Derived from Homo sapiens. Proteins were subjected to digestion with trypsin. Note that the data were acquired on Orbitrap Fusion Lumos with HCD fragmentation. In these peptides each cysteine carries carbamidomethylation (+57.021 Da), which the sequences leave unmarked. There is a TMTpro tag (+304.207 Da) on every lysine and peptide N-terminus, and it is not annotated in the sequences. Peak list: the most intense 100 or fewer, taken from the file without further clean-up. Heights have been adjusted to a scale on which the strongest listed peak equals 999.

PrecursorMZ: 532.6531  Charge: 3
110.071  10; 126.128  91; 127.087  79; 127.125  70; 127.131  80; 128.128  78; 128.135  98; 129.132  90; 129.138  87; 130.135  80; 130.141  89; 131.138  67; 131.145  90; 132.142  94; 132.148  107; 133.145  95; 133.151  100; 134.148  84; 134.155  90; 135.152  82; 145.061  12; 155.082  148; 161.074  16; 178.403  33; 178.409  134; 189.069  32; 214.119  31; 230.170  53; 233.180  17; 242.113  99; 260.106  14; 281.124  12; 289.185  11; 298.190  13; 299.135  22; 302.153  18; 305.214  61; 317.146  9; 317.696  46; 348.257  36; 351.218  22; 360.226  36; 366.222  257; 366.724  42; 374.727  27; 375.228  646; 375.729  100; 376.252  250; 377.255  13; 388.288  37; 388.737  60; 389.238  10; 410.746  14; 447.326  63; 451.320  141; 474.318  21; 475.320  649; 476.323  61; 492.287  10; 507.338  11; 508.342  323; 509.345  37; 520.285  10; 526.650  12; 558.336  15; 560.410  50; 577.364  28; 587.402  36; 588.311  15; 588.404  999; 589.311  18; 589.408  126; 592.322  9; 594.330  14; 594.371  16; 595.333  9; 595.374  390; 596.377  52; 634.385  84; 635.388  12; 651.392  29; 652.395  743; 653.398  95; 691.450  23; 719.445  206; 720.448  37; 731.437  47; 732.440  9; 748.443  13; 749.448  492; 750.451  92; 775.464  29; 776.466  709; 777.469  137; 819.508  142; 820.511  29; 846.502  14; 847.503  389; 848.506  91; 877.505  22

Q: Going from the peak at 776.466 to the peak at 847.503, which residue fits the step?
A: It works out to 71.037, which fits alanine (A) (residue mass 71.037).

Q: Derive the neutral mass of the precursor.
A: (m/z − 1.00728) × 3 = 1594.937 Da.

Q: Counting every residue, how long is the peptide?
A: Peptide length = 11 residues.

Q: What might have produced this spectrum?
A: AVIMGAPGSGK (confidence 99%)

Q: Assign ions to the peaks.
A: b3 at 588.404; y4 at 652.395; b5 at 776.466; b2 at 475.320; y5^2 at 375.228; y5 at 749.448; y3 at 595.374; b6 at 847.503; y2 at 508.342; y5-H2O^2 at 366.222; b1 at 376.252; b4 at 719.445; int(PG) at 155.082; a6 at 819.508; y1 at 451.320; b5 13C at 777.469; b3 13C at 589.408; reporter ion at 132.148; reporter ion at 133.151; y5^2 13C at 375.729; int(PGS) at 242.113; reporter ion at 128.135; reporter ion at 133.145; y4 13C at 653.398; reporter ion at 132.142; y5 13C at 750.451; b6 13C at 848.506; reporter ion at 126.128; reporter ion at 134.155; reporter ion at 129.132; reporter ion at 131.145; reporter ion at 130.141; reporter ion at 129.138; reporter ion at 134.148; y4-H2O at 634.385; reporter ion at 135.152; reporter ion at 127.131; reporter ion at 130.135; int(PG-CO) at 127.087; reporter ion at 128.128; reporter ion at 127.125; reporter ion at 131.138; a2 at 447.326; tag ion at 305.214; b2 13C at 476.323; y3 13C at 596.377; a3 at 560.410; y5-H2O at 731.437; y4-H2O^2 at 317.696; y5-H2O^2 13C at 366.724; b4 13C at 720.448; y2 13C at 509.345; a1 at 348.257; int(MG) at 189.069; a6 13C at 820.511; y3-H2O at 577.364; a4 at 691.450; int(PGSG) at 299.135; y7 at 877.505; int(IMG) at 302.153; int(MG-CO) at 161.074; int(MGA) at 260.106; y6^2 at 410.746; b1 13C at 377.255; y3^2 at 298.190; y4-H2O 13C at 635.388; int(GS) at 145.061; parent-H2O^3 at 526.650; y3-H2O^2 at 289.185; y5-H2O 13C at 732.440

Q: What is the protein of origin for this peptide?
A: GTP:AMP phosphotransferase AK3, mitochondrial (AK3, Q9UIJ7), residues 10 to 20.

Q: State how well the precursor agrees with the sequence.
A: With a calculated m/z of 532.6527, the error comes to +0.8 ppm.